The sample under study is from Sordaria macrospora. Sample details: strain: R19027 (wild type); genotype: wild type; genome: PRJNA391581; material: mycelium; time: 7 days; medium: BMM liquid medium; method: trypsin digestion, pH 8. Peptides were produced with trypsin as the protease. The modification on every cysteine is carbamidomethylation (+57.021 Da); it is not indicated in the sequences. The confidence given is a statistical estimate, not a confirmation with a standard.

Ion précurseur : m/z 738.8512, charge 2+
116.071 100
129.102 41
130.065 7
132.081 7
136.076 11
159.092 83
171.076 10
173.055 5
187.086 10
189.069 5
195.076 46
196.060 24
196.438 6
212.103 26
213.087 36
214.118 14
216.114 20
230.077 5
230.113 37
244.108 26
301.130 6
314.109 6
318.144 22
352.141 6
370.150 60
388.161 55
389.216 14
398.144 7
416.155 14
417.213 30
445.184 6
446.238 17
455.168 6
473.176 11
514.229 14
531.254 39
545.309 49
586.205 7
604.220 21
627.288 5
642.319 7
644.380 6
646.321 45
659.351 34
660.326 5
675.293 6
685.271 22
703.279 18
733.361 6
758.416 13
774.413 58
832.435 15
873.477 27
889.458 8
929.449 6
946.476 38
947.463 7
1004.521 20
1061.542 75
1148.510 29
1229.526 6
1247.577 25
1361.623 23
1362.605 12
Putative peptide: GDGWGMVKPGYVNP
Reliability: 0.99
Molecular formula: C67H97N17O19S
Precursor error: +0.8 ppm
Share of listed intensity explained: 67%
Backbone bonds with an ion: 10 of 13
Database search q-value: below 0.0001
Protein: CENP-V/GFA domain-containing protein (SMACR_01804, A0A8S9A3H4)
Position in protein: 307-320
Species: Sordaria macrospora
Precursor neutral mass: 1475.688 Da
Fragment assignments: 116.071: y1, 159.092: imm(W), 1061.542: y10, 774.413: y7, 388.161: a4, 646.321: y6, 531.254: int PGYVN, 230.113: y2, 213.087: y2-NH3, 417.213: int PGYV, 1148.510: b11, 873.477: y8, 212.103: y2-H2O, 244.108: int GW, 1247.577: b12, 1361.623: b13, 318.144: int PGY, 685.271: b7-H2O, 604.220: b6, 1004.521: y9, 216.114: int GW-CO, 703.279: b7, 446.238: int KPGY, 416.155: b4, 214.118: int VN, 473.176: b5, 136.076: imm(Y), 586.205: b6-H2O, 398.144: b4-H2O, 301.130: int GWG, 445.184: a5, 455.168: b5-H2O, 675.293: a7, 230.077: b3, 173.055: b2, 189.069: int GM